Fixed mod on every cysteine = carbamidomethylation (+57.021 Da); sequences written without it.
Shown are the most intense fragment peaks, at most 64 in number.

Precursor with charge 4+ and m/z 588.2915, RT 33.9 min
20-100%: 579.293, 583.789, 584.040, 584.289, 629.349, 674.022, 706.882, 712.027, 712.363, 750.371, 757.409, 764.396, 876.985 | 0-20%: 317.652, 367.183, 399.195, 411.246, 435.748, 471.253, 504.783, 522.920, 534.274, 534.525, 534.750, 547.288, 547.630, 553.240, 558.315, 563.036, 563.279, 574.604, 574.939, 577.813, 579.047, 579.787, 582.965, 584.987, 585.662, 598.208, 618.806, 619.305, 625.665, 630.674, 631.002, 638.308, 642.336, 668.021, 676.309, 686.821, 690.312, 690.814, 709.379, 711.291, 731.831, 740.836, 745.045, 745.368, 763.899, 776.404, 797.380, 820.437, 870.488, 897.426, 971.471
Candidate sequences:
- TDDEHLLDKEFHLQAFVHR: secure
PTMs: none; Mass error: -5.7 ppm; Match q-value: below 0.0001; Neutral mass: 2349.137 Da
Peak labels:
ion	m/z
y3+	411.246
y7++	435.748
y11+++	471.253
y17++++	534.274
y17++++ 13C	534.525
y13+++	547.288
y4+	558.315
b14+++	574.604
b14+++ 13C	574.939
y9++	577.813
p-H2O++++	583.789
p-NH3++++	584.040
p-NH3++++ 13C	584.289
y14+++	584.987
b5+	598.208
y5+	629.349
y15+++	630.674
y10++	642.336
b6+	711.291
y17+++	712.027
y17+++ 13C	712.363
b12-H2O++	731.831
b12++	740.836
y18+++	750.371
y6+	757.409
y12++	763.899
y12++ 13C	764.396
b13++	797.380
y13++	820.437
y7+	870.488
y14++	876.985

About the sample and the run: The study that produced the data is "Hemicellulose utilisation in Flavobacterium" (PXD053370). Organism of origin: Flavobacterium sp. F52. Whole-cell proteomics of Flavobacterium strains grown on xyloglucan versus glucose as sole carbon source to identify the machinery for xyloglucan utilisation. Triplicate cultures were compared by label-free quantification, revealing an induced polysaccharide utilisation locus (XyGUL). The sample: strain: DSM2064 (UW101); material: whole cells; medium: minimal A medium with xyloglucan. Proteins were cut into peptides with trypsin. Run on Orbitrap Fusion.